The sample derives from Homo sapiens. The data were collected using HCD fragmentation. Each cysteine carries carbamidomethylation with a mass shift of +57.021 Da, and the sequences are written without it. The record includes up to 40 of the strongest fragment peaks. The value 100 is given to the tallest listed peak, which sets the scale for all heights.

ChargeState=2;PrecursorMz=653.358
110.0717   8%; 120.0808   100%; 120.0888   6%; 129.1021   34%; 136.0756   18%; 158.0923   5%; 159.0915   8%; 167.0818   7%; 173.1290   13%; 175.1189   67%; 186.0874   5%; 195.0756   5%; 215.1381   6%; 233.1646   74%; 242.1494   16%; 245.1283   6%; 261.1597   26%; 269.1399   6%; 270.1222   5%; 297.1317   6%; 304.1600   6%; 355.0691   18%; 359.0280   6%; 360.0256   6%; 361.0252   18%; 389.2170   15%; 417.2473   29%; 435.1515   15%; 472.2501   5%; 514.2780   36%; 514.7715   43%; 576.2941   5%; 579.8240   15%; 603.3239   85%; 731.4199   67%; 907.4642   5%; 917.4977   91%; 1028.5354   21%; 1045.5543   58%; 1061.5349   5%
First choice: FLQWKWLER
Chance of being right: 99%
Not ruled out: nothing close
Modified residues: none; Chemical formula: C65H92N16O13; Explained intensity: 79%; Cleavages seen: 8 of 8; Order not shown by the fragments: none
Assigned peaks: immonium F = 120.0808; y1-17 = 158.0923; immonium W = 159.0915; y1 = 175.1189; a2 = 233.1646; int(LQ) = 242.1494; b2 = 261.1597; y2 = 304.1600; b3 = 389.2170; y3 = 417.2473; y7-18^2+ = 514.2780; y7-17^2+ = 514.7715; y8^2+ = 579.8240; y4 = 603.3239; y5 = 731.4199; y6 = 917.4977; y7-17 = 1028.5354; y7 = 1045.5543